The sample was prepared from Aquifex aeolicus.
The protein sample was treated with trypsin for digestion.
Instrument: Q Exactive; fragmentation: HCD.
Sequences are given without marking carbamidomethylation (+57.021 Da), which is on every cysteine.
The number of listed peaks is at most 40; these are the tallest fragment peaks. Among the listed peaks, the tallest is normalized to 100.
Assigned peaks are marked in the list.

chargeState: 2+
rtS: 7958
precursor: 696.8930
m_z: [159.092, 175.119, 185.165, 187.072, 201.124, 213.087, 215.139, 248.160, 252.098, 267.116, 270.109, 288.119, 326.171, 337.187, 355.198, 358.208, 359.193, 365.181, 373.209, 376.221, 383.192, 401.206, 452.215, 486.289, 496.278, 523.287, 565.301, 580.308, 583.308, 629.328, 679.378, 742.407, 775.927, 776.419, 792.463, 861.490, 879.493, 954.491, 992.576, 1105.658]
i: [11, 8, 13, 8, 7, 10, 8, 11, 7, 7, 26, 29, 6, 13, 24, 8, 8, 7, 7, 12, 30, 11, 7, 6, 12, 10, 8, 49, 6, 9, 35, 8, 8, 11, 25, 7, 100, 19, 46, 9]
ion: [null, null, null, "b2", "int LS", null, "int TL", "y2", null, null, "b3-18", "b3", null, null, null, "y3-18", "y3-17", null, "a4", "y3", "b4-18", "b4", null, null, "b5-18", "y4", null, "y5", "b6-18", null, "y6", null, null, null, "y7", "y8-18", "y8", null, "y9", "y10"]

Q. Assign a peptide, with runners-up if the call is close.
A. EGTLLSLVGFQTK - 99%

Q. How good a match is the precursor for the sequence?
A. Calculated m/z 696.8903 implies an error of +3.9 ppm.

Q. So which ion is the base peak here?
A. The ion at m/z 879.493 is y8, corresponding to the last 8 residues (SLVGFQTK), charge 1+.

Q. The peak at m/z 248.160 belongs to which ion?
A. The peak at m/z 248.160 comes from y2, that is, the last 2 residues (TK), charge 1+.

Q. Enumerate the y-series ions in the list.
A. y2, y3, y4, y5, y6, y7, y8, y9 and y10.